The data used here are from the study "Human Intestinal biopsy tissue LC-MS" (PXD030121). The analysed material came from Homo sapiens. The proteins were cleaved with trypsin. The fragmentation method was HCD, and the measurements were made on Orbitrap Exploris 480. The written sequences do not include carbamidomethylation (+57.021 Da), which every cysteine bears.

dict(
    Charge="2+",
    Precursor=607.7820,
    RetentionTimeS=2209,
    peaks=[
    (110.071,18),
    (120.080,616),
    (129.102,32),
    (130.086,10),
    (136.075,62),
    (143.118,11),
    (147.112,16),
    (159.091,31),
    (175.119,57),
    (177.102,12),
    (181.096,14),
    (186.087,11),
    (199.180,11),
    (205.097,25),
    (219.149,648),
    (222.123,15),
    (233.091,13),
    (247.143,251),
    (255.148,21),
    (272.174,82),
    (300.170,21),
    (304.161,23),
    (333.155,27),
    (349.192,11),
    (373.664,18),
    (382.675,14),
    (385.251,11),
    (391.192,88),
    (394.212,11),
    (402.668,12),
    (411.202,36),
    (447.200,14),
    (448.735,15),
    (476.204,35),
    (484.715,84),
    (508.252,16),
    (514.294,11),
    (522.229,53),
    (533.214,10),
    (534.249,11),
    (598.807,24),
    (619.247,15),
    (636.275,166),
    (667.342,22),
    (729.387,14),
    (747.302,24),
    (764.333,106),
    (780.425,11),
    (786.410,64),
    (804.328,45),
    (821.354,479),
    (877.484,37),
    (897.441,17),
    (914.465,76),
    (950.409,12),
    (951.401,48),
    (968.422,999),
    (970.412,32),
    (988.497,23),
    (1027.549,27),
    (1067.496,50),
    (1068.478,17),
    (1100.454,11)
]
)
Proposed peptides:
- FVFGQNMSER: 0.99
Chemical formula: C53H79N15O16S
Theoretical neutral mass: 1213.5550 Da
Explained intensity: 82%
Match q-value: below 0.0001
Observed mass: 1213.549 Da
Matched peaks: 120.080 is immonium F | 175.119 is y1 | 177.102 is internal-FG-CO | 186.087 is internal-GQ | 205.097 is internal-FG | 219.149 is a2 | 247.143 is b2 | 304.161 is y2 | 333.155 is internal-FGQ | 373.664 is y6-H2O^2 | 391.192 is y3 | 394.212 is b3 | 402.668 is y7-NH3^2 | 447.200 is internal-FGQN | 476.204 is y8-NH3^2 | 484.715 is y8^2 | 522.229 is y4 | 534.249 is y9^2 | 619.247 is y5-NH3 | 636.275 is y5 | 747.302 is y6-NH3 | 764.333 is y6 | 804.328 is y7-NH3 | 821.354 is y7 | 950.409 is y8-H2O | 951.401 is y8-NH3 | 968.422 is y8 | 1067.496 is y9